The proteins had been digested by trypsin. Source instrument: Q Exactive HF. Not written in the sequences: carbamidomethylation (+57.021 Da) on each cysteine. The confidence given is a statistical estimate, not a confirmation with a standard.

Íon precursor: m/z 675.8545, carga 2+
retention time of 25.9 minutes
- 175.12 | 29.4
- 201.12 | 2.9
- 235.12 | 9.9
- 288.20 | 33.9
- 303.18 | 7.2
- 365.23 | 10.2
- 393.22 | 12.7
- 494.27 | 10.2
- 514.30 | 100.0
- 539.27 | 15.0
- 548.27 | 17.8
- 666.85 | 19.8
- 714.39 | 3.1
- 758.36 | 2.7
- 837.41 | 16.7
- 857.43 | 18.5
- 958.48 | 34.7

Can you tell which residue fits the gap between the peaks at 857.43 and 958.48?
The two peaks differ by 101.05; this matches threonine (T), residue mass 101.05.

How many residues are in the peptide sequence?
It has 12 residues.

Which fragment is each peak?
- 175.12: y1
- 288.20: y2
- 514.30: y4
- 758.36: y6
- 857.43: y7
- 958.48: y8
- 548.27: y9²⁺
- 393.22: b4
- 494.27: b5
- 837.41: b8
- 539.27: y9-H2O²⁺
- 365.23: a4
- 666.85: parent-H2O²⁺
- 201.12: int. TV

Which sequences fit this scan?
AALHTVEDPEIR
Probability correct: 99%

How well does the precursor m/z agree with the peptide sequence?
A theoretical m/z of 675.8542 puts the error at +0.4 ppm.

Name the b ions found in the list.
b4, b5 and b8.

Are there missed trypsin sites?
Zero missed sites.